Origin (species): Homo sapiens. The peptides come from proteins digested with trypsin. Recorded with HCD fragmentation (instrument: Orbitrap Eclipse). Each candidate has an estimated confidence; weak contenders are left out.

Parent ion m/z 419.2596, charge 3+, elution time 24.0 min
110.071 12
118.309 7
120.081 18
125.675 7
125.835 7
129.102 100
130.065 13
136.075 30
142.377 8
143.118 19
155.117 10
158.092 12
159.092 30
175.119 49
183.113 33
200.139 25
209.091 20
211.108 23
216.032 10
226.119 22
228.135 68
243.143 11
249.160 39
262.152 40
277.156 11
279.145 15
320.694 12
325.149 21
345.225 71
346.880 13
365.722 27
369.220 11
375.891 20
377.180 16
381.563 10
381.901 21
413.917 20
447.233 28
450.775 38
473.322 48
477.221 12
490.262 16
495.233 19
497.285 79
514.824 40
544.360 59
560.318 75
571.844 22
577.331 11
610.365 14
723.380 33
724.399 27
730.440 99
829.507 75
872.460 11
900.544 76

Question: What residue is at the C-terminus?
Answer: Arginine, symbol R.

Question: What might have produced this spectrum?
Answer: LNKAVWAKGIR - almost certain, 99%

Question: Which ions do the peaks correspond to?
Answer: 175.12 [y(1)], 345.23 [y(3)], 473.32 [y(4)], 544.36 [y(5)], 730.44 [y(6)], 365.72 [y(6)++], 829.51 [y(7)], 900.54 [y(8)], 450.78 [y(8)++], 514.82 [y(9)++], 571.84 [y(10)++], 381.56 [y(10)+++], 228.14 [b(2)], 158.09 [y(1)-NH3], 211.11 [b(2)-NH3], 200.14 [a(2)], 159.09 [imm. W]